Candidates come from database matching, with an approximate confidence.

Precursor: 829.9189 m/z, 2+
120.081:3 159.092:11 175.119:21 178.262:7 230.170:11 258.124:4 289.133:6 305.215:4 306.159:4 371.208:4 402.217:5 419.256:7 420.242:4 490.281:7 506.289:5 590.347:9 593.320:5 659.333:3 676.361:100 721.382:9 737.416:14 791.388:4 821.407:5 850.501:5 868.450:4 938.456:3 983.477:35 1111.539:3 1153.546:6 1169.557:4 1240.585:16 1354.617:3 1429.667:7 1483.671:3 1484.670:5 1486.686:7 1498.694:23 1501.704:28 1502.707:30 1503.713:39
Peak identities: 175.12 (y1 +R), 306.16 (y2 +M), 490.28 (y4 +AL), 676.36 (y5 +W), 791.39 (y6 +D), 938.46 (y7 +F), 1153.55 (y9 +SQ), 419.26 (b1 +[TMTpro]-N), 506.29 (b2 +S), 593.32 (b3 +S), 721.38 (b4 +Q), 868.45 (b5 +F), 983.48 (b6 +D), 1169.56 (b7 +W), 1240.59 (b8 +A), 289.13 (y2-NH3), 402.22 (y3-NH3), 659.33 (y5-NH3), 821.41 (prec-NH3(2+)), 258.12 (int WA), 371.21 (int WAL), 120.08 (immonium F), 159.09 (immonium W), 305.22 (cleaved tag)
Best hit: [TMTpro]-NSSQFDWALMR
Estimated probability: 0.99
Chemical formula: C67[13C]7H112N18[15N]2O21S; Calculated mass: 1657.8207 Da; Precursor mass error: +1.5 ppm; Bonds covered: 10 of 10; Protein match: Leucine-rich PPR motif-containing protein, mitochondrial (Lrpprc, Q6PB66); Protein positions: 78-88; Protein's organism: Mus musculus

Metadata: The biological material was derived from Mus musculus. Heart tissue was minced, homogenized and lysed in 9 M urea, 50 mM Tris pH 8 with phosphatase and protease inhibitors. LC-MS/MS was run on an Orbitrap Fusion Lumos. Conditions of this sample: material: heart. Protein digestion was performed with trypsin. The fragmentation method was HCD, and the measurements were made on Orbitrap Fusion Lumos.